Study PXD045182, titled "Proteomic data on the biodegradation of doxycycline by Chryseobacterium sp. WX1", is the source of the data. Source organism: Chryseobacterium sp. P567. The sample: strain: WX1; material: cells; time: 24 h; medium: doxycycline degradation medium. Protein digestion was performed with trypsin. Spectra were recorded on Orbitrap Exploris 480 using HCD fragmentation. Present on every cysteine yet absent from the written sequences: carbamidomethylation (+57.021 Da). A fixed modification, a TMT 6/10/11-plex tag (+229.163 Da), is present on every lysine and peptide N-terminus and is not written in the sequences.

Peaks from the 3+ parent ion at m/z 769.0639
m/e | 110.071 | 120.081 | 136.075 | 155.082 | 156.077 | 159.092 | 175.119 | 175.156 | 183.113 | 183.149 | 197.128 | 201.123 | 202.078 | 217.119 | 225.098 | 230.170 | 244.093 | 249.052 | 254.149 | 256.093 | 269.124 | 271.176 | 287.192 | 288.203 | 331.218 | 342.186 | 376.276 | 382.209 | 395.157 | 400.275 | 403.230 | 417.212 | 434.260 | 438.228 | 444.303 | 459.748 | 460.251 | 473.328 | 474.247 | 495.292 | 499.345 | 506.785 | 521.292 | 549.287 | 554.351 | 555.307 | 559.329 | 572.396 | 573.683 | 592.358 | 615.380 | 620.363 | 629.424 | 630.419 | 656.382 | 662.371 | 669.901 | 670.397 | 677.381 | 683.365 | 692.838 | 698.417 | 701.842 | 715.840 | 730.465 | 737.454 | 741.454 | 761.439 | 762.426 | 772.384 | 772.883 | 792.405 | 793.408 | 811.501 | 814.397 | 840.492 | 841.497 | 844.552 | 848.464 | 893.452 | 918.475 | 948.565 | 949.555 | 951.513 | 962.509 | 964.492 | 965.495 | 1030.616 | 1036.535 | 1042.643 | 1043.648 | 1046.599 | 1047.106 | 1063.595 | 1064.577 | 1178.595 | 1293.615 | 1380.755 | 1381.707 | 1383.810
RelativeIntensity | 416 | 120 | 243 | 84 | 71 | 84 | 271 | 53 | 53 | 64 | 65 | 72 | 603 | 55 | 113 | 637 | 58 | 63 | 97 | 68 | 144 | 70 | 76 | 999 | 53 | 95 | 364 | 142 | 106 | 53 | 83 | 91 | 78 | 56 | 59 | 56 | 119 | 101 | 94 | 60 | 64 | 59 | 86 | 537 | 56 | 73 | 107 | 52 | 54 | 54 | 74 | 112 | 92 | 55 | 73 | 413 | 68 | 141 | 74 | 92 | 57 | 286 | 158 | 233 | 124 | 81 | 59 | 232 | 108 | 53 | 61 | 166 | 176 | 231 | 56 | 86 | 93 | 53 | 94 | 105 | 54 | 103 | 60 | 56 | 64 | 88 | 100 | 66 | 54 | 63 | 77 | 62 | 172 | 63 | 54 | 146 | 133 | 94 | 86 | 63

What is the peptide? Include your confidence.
{"GFDIVSGGTDN[Deamidated]HLM[Oxidation]LVDLR": "98%"}

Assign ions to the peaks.
immonium H at 110.071 | immonium F at 120.081 | y1 at 175.119 | tag ion at 230.170 | y2-NH3 at 271.176 | b1 at 287.192 | y2 at 288.203 | y3 at 403.230 | b2 at 434.260 | y8++ at 506.785 | a3 at 521.292 | b3 at 549.287 | y5 at 615.380 | b4 at 662.371 | y6-CH4SO at 698.417 | b12++ at 715.840 | b5 at 761.439 | b13++ at 772.384 | b13++ isotope at 772.883 | y7-CH4SO at 811.501 | b6 at 848.464 | y8-CH4SO at 948.565 | b8 at 962.509 | y9-CH4SO at 1063.595 | b10 at 1178.595 | b11 at 1293.615

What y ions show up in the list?
y1, y2, y3, y5 and y8.